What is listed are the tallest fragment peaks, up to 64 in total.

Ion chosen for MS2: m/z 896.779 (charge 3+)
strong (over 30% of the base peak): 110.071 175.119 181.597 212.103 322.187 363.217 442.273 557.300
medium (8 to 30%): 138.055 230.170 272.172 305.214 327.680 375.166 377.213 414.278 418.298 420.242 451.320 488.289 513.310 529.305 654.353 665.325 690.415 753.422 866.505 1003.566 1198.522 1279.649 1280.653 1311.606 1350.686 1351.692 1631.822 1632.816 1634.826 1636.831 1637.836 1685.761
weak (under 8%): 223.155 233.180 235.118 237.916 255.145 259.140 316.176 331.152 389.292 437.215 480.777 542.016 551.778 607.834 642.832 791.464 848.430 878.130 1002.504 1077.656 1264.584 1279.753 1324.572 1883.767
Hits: {"(tmtpro)-DHPVIHPNYLSTETDVEDFR": "99%"}
Monoisotopic mass: 2687.3152 Da
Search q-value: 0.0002
Protein match: Choline dehydrogenase, mitochondrial (Chdh, Q8BJ64)
Residues: 446-465
Taxon: Mus musculus
Residues the ladder does not order: P7-N8, S11-D15, V16-E17
Fragment ions: 322.187 -> y2; 557.300 -> b2; 110.071 -> imm. H; 175.119 -> y1; 420.242 -> b1; 305.214 -> whole tag; 753.422 -> b4; 1198.522 -> y10; 866.505 -> b5; 375.166 -> internal-PNY; 665.325 -> y5; 1685.761 -> y14; 529.305 -> a2; 377.213 -> b4^2+; 327.680 -> b3^2+; 1003.566 -> b6; 654.353 -> b3; 1311.606 -> y11; 437.215 -> y3; 607.834 -> b8^2+

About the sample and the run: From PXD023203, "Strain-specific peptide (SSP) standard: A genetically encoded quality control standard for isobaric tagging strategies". In terms of species, the sample is from Mus musculus. Sample details: material: liver; mixed channels: liver from 8 mouse strains (129S1/SvImJ, A/J, C57BL/6J, CAST/EiJ, NOD/ShiLtJ, NZO/HlLtJ, PWK/PhJ, WSB/EiJ). The digesting enzyme was trypsin. Mass spectrometer Orbitrap Eclipse, fragmentation HCD.